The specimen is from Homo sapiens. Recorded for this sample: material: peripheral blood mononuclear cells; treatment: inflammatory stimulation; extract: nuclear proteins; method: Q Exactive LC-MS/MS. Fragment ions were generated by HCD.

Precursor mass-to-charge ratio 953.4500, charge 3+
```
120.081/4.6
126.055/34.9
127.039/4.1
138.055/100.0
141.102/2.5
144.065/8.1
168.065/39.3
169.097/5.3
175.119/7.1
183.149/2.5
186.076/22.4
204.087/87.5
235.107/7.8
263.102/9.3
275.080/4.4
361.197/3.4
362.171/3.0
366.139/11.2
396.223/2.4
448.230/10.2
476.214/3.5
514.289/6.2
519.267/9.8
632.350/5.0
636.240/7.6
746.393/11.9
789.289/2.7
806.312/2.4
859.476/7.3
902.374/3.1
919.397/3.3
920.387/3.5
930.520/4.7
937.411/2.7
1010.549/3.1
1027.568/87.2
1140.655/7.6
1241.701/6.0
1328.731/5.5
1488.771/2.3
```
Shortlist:
- (carb)-M(ox)SNSYPRDFVNC(cam)STLPALNLASWR [0.99]
Theoretical neutral mass: 2857.3276 Da; Intensity explained: 34%; Bond coverage: 13 of 23; Species: Homo sapiens; Observed mass: 2857.328 Da; Stretches of unproven order: M1-N11
Assignments:
```
120.081/4.6 [immonium F]
126.055/34.9 [?]
127.039/4.1 [?]
138.055/100.0 [?]
141.102/2.5 [?]
144.065/8.1 [?]
168.065/39.3 [?]
169.097/5.3 [?]
175.119/7.1 [y1]
183.149/2.5 [?]
186.076/22.4 [?]
204.087/87.5 [?]
235.107/7.8 [?]
263.102/9.3 [?]
275.080/4.4 [?]
361.197/3.4 [y2]
362.171/3.0 [int(DFV)]
366.139/11.2 [?]
396.223/2.4 [int(PALN)]
448.230/10.2 [y3]
476.214/3.5 [int(DFVN)]
514.289/6.2 [y9^2]
519.267/9.8 [y4]
632.350/5.0 [y5]
636.240/7.6 [?]
746.393/11.9 [y6]
789.289/2.7 [?]
806.312/2.4 [?]
859.476/7.3 [y7]
902.374/3.1 [?]
919.397/3.3 [?]
920.387/3.5 [?]
930.520/4.7 [y8]
937.411/2.7 [?]
1010.549/3.1 [y9-17]
1027.568/87.2 [y9]
1140.655/7.6 [y10]
1241.701/6.0 [y11]
1328.731/5.5 [y12]
1488.771/2.3 [y13]
```